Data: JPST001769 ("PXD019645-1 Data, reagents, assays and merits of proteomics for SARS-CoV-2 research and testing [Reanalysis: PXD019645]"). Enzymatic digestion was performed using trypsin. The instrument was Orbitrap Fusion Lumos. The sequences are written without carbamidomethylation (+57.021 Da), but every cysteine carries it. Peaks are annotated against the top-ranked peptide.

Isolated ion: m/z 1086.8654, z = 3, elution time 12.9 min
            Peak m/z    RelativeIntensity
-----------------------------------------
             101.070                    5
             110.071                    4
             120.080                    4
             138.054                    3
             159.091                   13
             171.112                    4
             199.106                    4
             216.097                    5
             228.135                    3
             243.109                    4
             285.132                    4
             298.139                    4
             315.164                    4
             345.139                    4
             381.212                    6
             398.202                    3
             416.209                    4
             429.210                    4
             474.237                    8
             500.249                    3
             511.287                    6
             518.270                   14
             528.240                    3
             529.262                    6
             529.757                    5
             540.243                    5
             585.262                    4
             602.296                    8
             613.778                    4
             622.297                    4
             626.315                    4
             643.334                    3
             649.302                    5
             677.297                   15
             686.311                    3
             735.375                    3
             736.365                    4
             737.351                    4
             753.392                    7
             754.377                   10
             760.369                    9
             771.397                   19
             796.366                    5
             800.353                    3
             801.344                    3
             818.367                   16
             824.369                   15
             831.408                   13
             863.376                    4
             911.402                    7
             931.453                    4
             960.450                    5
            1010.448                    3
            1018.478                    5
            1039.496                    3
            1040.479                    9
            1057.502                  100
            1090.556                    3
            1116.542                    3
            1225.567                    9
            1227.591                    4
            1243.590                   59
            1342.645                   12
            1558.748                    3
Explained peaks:
| m/z | ion |
|---|---|
| 101.070 | immonium Q |
| 110.071 | immonium H |
| 120.080 | immonium F |
| 159.091 | immonium W |
| 171.112 | b2 |
| 199.106 | internal-PT |
| 216.097 | internal-SQ |
| 228.135 | internal-LN |
| 243.109 | internal-NQ |
| 285.132 | internal-HF |
| 298.139 | internal-PEA |
| 315.164 | internal-SQV |
| 345.139 | internal-QTD |
| 381.212 | y3 |
| 398.202 | b5-H2O |
| 416.209 | b5 |
| 511.287 | b6-H2O |
| 518.270 | y4 |
| 529.262 | y9++ |
| 540.243 | internal-PEANQ |
| 613.778 | y10-NH3++ |
| 622.297 | y10++ |
| 626.315 | b7-NH3 |
| 643.334 | b7 |
| 677.297 | internal-PEANQH |
| 753.392 | b8-H2O |
| 754.377 | b8-NH3 |
| 760.369 | y6 |
| 771.397 | b8 |
| 831.408 | y7 |
| 960.450 | y8 |
| 1039.496 | y9-H2O |
| 1040.479 | y9-NH3 |
| 1057.502 | y9 |
| 1225.567 | y10-H2O |
| 1227.591 | b12-NH3 |
| 1243.590 | y10 |
| 1342.645 | y11 |
Top hit: LGTSGLNQPTFQQTDLSQVWPEANQHFSK [90%]
Mods: none
Formula: C144H216N40O47
Theoretical neutral mass: 3257.5742 Da
Explained intensity: 75%
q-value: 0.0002